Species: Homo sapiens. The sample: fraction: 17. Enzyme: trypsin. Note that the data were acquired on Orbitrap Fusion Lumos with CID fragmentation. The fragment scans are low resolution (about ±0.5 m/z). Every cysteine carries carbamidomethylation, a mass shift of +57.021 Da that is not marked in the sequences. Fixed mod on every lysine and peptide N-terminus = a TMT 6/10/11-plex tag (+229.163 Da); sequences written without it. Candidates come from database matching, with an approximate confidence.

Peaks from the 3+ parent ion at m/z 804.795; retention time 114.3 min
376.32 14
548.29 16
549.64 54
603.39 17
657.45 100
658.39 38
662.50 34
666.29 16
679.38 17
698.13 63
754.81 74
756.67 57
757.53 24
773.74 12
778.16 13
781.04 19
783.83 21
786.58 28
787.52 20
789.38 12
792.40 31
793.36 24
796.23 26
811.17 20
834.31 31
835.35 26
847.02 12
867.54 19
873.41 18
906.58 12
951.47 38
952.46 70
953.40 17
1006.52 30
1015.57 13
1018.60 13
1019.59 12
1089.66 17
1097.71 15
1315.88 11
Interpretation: EKVPANPEALLLMASSQR, fairly high
Calculated monoisotopic mass: 2411.3612 Da
Cleavages seen: 7 of 17
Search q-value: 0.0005
Protein match: Rho GTPase-activating protein 22 (ARHGAP22, Q7Z5H3)
Organism: Homo sapiens
Neutral mass: 2411.363 Da
Order taken from the database: E1-N6, P7-E8, A14-R18
Annotation: {"548.29": "y5", "679.38": "y6", "792.40": "y7", "1018.60": "y9", "1089.66": "y10", "1315.88": "y12", "1097.71": "b6", "549.64": "b6++", "662.50": "b8++", "698.13": "b9++", "754.81": "b10++", "811.17": "b11++", "867.54": "b12++"}